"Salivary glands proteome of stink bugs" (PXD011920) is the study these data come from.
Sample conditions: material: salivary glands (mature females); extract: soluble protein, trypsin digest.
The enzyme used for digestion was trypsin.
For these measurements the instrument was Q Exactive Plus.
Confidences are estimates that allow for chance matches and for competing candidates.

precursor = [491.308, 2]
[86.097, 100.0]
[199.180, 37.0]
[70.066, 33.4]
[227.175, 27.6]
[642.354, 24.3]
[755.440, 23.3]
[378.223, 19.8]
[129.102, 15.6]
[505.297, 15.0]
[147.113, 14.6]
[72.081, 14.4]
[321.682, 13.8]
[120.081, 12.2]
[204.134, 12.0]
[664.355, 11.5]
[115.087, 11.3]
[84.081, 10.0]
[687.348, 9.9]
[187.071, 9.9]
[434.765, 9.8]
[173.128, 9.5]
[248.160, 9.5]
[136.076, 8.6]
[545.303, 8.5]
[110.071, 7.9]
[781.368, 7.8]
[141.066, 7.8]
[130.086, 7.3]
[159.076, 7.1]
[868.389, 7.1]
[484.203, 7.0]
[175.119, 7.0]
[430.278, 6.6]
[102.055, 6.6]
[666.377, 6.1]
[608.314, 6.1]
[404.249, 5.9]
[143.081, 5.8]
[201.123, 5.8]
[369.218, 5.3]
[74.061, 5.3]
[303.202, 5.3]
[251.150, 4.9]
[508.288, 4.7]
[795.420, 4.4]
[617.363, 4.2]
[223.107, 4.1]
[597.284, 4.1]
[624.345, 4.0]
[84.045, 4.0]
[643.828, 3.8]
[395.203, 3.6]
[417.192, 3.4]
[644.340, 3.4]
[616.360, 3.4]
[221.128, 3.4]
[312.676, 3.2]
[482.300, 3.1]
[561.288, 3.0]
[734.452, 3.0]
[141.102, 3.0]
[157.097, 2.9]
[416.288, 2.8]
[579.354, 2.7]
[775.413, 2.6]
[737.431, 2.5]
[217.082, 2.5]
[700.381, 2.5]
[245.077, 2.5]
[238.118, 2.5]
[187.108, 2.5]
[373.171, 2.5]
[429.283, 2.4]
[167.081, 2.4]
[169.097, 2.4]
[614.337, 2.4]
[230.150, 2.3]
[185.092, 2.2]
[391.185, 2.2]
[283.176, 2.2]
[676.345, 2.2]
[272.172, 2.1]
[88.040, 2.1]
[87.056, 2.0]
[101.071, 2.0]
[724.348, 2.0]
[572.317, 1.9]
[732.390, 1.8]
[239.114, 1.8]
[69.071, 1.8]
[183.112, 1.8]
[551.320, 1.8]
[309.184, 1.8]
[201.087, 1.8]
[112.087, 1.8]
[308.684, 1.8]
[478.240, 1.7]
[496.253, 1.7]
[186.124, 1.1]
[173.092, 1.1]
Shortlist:
#1 LLIHTGVTK [confident]
Modified residues: none; Share of listed intensity explained: 59%; Bond coverage: 7 of 8; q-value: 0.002; Observed mass: 980.601 Da; Residues whose order the peaks leave open: G6-V7
Annotated peaks: y1 +K 147.113 | y2 +T 248.160 | y4 +GV 404.249 | y5 +T 505.297 | y6 +H 642.354 | y6++ 321.682 | y7 +I 755.440 | y7++ 378.223 | y8++ +L 434.765 | b2 +LL 227.175 | b7 734.452 | y1-H2O 129.102 | y1-NH3 130.086 | y2-H2O 230.150 | y6-H2O 624.345 | y6-H2O++ 312.676 | y7-H2O 737.431 | y7-H2O++ 369.218 | a2 199.180 | p-H2O++ 482.300 | int(TG-H2O) 141.066 | int(GV) 157.097 | int(TG) 159.076 | int(VT-CO) 173.128 | int(VT-H2O) 183.112 | int(VT) 201.123 | int(HT) 239.114 | int(IH) 251.150 | int(HTGV) 395.203 | imm V 72.081 | imm T 74.061 | imm K-NH3 84.081 | imm L/I 86.097 | imm H 110.071